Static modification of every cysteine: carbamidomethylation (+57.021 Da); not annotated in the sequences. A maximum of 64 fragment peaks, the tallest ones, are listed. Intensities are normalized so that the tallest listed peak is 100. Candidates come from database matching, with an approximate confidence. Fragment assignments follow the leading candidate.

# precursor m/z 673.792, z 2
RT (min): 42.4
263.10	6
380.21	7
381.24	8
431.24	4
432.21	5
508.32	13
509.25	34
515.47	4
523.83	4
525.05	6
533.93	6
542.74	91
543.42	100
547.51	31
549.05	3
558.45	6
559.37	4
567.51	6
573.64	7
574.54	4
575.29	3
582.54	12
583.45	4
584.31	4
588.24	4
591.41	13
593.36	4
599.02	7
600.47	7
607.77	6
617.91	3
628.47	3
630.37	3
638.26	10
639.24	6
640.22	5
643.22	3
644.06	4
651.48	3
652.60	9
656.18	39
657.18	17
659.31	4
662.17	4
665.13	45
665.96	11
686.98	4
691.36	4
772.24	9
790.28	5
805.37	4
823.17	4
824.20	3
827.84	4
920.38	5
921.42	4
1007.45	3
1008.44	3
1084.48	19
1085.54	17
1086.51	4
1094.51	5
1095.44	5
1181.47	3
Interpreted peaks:
772.24 y7
1084.48 y10
542.74 y10²⁺
263.10 b2
575.29 b5
805.37 b7
920.38 b8
1007.45 b9
1094.51 b10
659.31 b6-NH3
591.41 b11²⁺ or y11-H2O²⁺
665.13 prec-H2O²⁺
Leading candidate: FDPSKTEDSSSF, 99%
Mods: none
Theoretical neutral mass: 1345.5674 Da
Measured neutral mass: 1345.569 Da
Peptide ends: one end was not made by the enzyme
Order not fixed by the main ion series: F1-D2, P3-K5, T6-E7, S11-F12

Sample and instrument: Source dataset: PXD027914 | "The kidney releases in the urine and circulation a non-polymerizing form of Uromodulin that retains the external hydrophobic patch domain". The sample originates from Homo sapiens. Sample details: method: Orbitrap Fusion Lumos, chymotrypsin digest, CID. The protease used was chymotrypsin. Tandem mass spectra were obtained by CID. The fragment scans are low resolution (about ±0.5 m/z).